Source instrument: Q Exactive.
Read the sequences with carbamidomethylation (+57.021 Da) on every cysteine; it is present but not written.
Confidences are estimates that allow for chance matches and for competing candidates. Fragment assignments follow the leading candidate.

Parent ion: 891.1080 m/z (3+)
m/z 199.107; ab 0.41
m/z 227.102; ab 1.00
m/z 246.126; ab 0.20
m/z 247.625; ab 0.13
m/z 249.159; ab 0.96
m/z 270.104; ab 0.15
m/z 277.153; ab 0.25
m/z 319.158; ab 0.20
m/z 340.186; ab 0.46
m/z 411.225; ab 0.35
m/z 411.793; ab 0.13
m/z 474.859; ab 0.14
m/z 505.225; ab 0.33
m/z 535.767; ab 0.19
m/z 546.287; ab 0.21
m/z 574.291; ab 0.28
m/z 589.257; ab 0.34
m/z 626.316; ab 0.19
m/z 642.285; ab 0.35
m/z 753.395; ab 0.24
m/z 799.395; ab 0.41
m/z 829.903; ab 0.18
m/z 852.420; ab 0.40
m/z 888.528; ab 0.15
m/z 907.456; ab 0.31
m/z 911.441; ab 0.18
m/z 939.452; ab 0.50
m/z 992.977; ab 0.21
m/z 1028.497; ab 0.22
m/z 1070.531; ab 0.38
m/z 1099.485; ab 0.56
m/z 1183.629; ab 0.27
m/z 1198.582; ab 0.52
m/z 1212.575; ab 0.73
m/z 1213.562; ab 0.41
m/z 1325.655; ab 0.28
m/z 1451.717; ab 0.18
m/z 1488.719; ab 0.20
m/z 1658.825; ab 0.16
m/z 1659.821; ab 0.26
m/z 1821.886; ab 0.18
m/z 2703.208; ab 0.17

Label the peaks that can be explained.
319.158 -> y3, 505.225 -> y5, 642.285 -> y6, 852.420 -> y8, 939.452 -> y9, 1099.485 -> y10, 1212.575 -> y11, 1325.655 -> y12, 1488.719 -> y13, 1658.825 -> y15, 1821.886 -> y16, 911.441 -> y16 2+, 992.977 -> y17 2+, 1028.497 -> y18 2+, 277.153 -> b2, 1070.531 -> b9, 249.159 -> a2, 199.107 -> internal PE-CO, 227.102 -> internal PE, 340.186 -> internal IPE, 411.225 -> internal PELA, 574.291 -> internal PELAY, 1213.562 -> y11 iso1, 1659.821 -> y15 iso1

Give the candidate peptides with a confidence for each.
YIPELAYYGLYLLCSPIHGEGDK
Reliability: confident, 99%

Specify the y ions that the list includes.
y3, y5, y6, y8, y9, y10, y11, y12, y13, y15, y16, y17 and y18.

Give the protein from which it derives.
Condensin-2 complex subunit D3 (NCAPD3, P42695), residues 272 to 294.